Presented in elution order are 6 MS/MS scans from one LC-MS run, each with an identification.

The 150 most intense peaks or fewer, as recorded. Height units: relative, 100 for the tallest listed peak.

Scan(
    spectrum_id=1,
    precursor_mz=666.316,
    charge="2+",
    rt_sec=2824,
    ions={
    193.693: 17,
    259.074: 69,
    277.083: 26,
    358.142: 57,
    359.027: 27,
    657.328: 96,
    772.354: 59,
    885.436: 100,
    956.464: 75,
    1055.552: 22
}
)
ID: EM[Oxidation]VALDGEAQPR (0.90)
Matched intensity: 74%
From protein: methionine--tRNA ligase (CHLRE_12g487100v5, A0A2K3D2C1)
Protein's organism: Chlamydomonas reinhardtii
Measured neutral mass: 1330.617 Da
Marked peaks:
* 259.074 = b2-H2O
* 277.083 = b2
* 358.142 = b3-H2O
* 657.328 = y6
* 772.354 = y7
* 885.436 = y8

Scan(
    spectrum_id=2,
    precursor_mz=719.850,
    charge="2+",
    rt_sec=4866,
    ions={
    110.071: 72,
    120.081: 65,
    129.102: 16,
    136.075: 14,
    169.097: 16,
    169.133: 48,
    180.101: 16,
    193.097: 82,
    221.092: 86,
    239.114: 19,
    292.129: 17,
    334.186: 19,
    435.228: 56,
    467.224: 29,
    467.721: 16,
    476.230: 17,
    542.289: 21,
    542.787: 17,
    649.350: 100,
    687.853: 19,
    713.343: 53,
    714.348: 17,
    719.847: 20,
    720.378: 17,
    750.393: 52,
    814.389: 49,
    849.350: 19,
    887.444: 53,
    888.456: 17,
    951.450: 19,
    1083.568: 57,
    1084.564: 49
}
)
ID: GYAPVHTPFFM[Oxidation]R (0.90)
Matched intensity: 75%
From protein: serine--tRNA ligase (CHLRE_03g189400v5, A8IRT6)
Protein's organism: Chlamydomonas reinhardtii
Measured neutral mass: 1437.685 Da
Marked peaks:
* 110.071 = imm. H
* 120.081 = imm. F
* 136.075 = imm. Y
* 169.097 = int. AP
* 193.097 = a2
* 221.092 = b2
* 239.114 = int. HT
* 292.129 = b3
* 334.186 = int. PVH
* 467.224 = y7-H2O^2
* 476.230 = y7^2
* 649.350 = y5-CH4SO
* 687.853 = precursor-CH4SO^2
* 713.343 = y5
* 714.348 = y5 M+1
* 719.847 = precursor^2
* 750.393 = y6-CH4SO
* 814.389 = y6
* 951.450 = y7
* 1083.568 = y9-CH4SO
* 1084.564 = y9-CH4SO M+1

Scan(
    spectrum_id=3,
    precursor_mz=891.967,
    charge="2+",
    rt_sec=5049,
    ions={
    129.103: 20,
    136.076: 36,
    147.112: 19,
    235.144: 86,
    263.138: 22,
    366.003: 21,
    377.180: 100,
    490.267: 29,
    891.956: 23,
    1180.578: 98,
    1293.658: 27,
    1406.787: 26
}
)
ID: YVNLIYNDKLEEAAK (0.90)
Matched intensity: 86%
From protein: glutathione transferase (CHLRE_17g742300v5, A0A2K3CRU8)
Protein's organism: Chlamydomonas reinhardtii
Measured neutral mass: 1781.919 Da
Marked peaks:
* 129.103 = y1-H2O
* 136.076 = imm. Y
* 147.112 = y1
* 235.144 = a2
* 263.138 = b2
* 377.180 = b3
* 490.267 = b4
* 1180.578 = y10
* 1293.658 = y11

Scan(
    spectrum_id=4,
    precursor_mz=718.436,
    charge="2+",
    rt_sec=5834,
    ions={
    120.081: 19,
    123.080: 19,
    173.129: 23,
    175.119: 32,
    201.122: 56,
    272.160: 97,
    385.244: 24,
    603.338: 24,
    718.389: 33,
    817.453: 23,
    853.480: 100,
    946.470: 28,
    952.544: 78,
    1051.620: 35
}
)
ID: SIALVVGSAHLAGLK (0.90)
Matched intensity: 70%
From protein: Uncharacterized protein (CHLRE_16g665200v5, A8JF88)
Protein's organism: Chlamydomonas reinhardtii
Measured neutral mass: 1434.857 Da
Marked peaks:
* 173.129 = a2
* 201.122 = b2
* 272.160 = b3
* 385.244 = b4
* 853.480 = y9
* 952.544 = y10
* 1051.620 = y11

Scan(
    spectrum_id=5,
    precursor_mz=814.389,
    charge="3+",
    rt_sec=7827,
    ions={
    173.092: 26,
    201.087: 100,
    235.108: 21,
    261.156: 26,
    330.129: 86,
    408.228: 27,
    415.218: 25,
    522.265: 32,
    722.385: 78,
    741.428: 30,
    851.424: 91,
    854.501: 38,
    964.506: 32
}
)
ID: AEEIYSSSYAAAAYLESINFNK (0.90)
Matched intensity: 85%
Measured neutral mass: 2440.145 Da
Marked peaks:
* 173.092 = a2
* 201.087 = b2
* 235.108 = int. YA
* 261.156 = y2
* 330.129 = b3
* 408.228 = y3
* 522.265 = y4
* 722.385 = y6
* 851.424 = y7
* 964.506 = y8

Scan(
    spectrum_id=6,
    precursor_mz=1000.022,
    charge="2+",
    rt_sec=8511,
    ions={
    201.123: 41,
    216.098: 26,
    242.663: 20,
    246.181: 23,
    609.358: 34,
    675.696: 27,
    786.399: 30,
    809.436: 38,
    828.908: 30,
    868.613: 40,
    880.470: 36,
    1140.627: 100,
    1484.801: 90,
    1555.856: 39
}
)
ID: DLSGAAGSSLFLAAEYSIVK (0.90)
Matched intensity: 75%
Measured neutral mass: 1998.029 Da
Marked peaks:
* 201.123 = a2
* 216.098 = int. SGA
* 246.181 = y2
* 609.358 = y5
* 809.436 = y7
* 880.470 = y8
* 1140.627 = y10
* 1484.801 = y14
* 1555.856 = y15

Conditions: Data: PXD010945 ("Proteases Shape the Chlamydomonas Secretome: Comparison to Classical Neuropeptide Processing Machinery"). The sample was obtained from Chlamydomonas reinhardtii. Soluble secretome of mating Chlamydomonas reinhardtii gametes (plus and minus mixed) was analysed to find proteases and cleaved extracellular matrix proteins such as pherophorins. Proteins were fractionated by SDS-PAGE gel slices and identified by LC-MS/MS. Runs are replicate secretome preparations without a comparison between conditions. Soluble mating secretome separated by SDS-PAGE, gel slices in-gel digested with trypsin; nanoUPLC C18 reversed-phase, 3-35% acetonitrile gradient, Orbitrap Fusion DDA; Mascot search. Recorded for this sample: material: soluble secretome of mating gametes; extract: SDS-PAGE gel slice, tryptic digest. The proteins were cleaved with trypsin. MS instrument: Orbitrap Fusion.